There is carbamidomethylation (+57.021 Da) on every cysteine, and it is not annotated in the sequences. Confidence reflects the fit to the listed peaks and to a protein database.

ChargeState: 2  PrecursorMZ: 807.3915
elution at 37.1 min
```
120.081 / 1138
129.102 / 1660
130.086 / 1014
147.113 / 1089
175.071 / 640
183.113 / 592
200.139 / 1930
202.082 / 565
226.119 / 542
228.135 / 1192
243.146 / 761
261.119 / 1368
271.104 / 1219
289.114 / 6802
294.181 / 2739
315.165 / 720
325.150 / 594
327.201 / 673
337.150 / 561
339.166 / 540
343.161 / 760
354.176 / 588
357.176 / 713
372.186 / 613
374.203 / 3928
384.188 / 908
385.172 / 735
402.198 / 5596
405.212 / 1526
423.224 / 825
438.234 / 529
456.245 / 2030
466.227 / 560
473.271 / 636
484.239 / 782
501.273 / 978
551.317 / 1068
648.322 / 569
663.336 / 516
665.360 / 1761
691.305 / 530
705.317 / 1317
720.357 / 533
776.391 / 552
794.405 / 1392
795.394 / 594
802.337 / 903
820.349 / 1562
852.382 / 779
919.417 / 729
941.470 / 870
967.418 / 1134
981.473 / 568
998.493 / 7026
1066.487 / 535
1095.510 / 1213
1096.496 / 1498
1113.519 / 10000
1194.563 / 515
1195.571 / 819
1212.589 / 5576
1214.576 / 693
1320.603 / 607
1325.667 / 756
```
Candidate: SSNLVDGFENKEFK, secure, 99%
Formula: C71H108N18O25
Theoretical neutral mass: 1612.7733 Da
Precursor mass error: -3.0 ppm
Matched intensity: 80%
Cleavages seen: 12 of 13
Measured neutral mass: 1612.768 Da
Stretches of unproven order: none
Peak assignments:
```
120.081 / 1138 [Imm-F]
129.102 / 1660 [y1-H2O]
130.086 / 1014 [y1-NH3]
147.113 / 1089 [y1]
175.071 / 640 [b2]
183.113 / 592 [unassigned]
200.139 / 1930 [int(NL-CO)]
202.082 / 565 [int(SN)]
226.119 / 542 [unassigned]
228.135 / 1192 [int(NL)]
243.146 / 761 [int(NK)]
261.119 / 1368 [a3]
271.104 / 1219 [b3-H2O]
289.114 / 6802 [b3]
294.181 / 2739 [y2]
315.165 / 720 [int(SNL)]
325.150 / 594 [unassigned]
327.201 / 673 [int(NLV)]
337.150 / 561 [unassigned]
339.166 / 540 [unassigned]
343.161 / 760 [unassigned]
354.176 / 588 [int(ENK-H2O)]
357.176 / 713 [unassigned]
372.186 / 613 [int(ENK)]
374.203 / 3928 [a4]
384.188 / 908 [b4-H2O]
385.172 / 735 [b4-NH3]
402.198 / 5596 [b4]
405.212 / 1526 [y3-H2O]
423.224 / 825 [y3]
438.234 / 529 [unassigned]
456.245 / 2030 [unassigned]
466.227 / 560 [unassigned]
473.271 / 636 [unassigned]
484.239 / 782 [b5-NH3]
501.273 / 978 [unassigned]
551.317 / 1068 [y4]
648.322 / 569 [unassigned]
663.336 / 516 [y11^2]
665.360 / 1761 [y5]
691.305 / 530 [unassigned]
705.317 / 1317 [unassigned]
720.357 / 533 [y12^2]
776.391 / 552 [y6-H2O]
794.405 / 1392 [y6]
795.394 / 594 [unassigned]
802.337 / 903 [unassigned]
820.349 / 1562 [unassigned]
852.382 / 779 [unassigned]
919.417 / 729 [unassigned]
941.470 / 870 [y7]
967.418 / 1134 [unassigned]
981.473 / 568 [y8-NH3]
998.493 / 7026 [y8]
1066.487 / 535 [unassigned]
1095.510 / 1213 [y9-H2O]
1096.496 / 1498 [y9-NH3]
1113.519 / 10000 [y9]
1194.563 / 515 [unassigned]
1195.571 / 819 [y10-NH3]
1212.589 / 5576 [y10]
1214.576 / 693 [unassigned]
1320.603 / 607 [b12]
1325.667 / 756 [y11]
```

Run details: organism=Homo sapiens. Proteolysis: trypsin. Dissociation method: HCD.